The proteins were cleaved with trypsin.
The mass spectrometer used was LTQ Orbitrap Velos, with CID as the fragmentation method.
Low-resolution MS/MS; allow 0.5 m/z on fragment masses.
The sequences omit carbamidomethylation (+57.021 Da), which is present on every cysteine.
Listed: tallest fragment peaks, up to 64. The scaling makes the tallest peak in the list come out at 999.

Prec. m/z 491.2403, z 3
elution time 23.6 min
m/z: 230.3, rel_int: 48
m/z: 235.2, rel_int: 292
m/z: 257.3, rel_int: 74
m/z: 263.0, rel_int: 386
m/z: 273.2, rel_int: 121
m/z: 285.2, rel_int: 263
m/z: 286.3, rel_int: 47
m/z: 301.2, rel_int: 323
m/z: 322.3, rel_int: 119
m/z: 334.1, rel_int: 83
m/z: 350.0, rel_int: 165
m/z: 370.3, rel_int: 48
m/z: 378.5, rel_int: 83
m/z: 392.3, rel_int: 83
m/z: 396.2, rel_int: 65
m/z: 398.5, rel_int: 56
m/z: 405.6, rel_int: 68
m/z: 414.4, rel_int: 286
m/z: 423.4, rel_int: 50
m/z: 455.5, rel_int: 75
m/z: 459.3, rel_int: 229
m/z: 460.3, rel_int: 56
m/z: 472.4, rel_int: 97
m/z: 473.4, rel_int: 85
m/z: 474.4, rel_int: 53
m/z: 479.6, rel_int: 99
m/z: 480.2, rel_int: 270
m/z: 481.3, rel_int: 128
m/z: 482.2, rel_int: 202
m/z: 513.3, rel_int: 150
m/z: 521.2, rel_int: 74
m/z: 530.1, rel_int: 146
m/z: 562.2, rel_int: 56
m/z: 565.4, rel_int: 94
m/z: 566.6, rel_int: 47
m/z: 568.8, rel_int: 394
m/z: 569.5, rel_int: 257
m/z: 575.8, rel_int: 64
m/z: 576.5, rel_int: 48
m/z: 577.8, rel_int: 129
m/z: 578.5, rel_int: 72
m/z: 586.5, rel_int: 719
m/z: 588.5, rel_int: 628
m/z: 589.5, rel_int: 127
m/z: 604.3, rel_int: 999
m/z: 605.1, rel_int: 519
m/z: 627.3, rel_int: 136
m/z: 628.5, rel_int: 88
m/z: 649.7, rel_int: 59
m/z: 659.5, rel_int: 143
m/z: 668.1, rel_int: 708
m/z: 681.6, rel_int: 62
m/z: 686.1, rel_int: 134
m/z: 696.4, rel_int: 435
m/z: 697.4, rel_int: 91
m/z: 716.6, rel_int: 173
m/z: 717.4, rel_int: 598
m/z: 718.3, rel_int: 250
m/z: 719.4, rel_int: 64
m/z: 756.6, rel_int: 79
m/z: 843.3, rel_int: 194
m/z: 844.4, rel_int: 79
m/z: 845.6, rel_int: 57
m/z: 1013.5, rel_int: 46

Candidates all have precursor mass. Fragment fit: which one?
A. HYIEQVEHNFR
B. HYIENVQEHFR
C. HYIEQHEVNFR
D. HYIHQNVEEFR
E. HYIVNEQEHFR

HYIVNEQEHFR, candidate E. Per candidate, the matched b and y ions number 8 for A, 15 for B, 8 for C, 8 for D and 21 for E.

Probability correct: 0.99
What each peak is:
mz,ion
322.3,y2
459.3,y3
230.3,y3++
588.5,y4
716.6,y5
423.4,y6++
480.2,y7++
530.1,y8++
586.5,y9++
668.1,y10++
301.2,b2
414.4,b3
513.3,b4
257.3,b4++
627.3,b5
756.6,b6
1013.5,b8
575.8,b9++
649.7,b10++
273.2,a2
460.3,y3 iso1
589.5,y4 iso1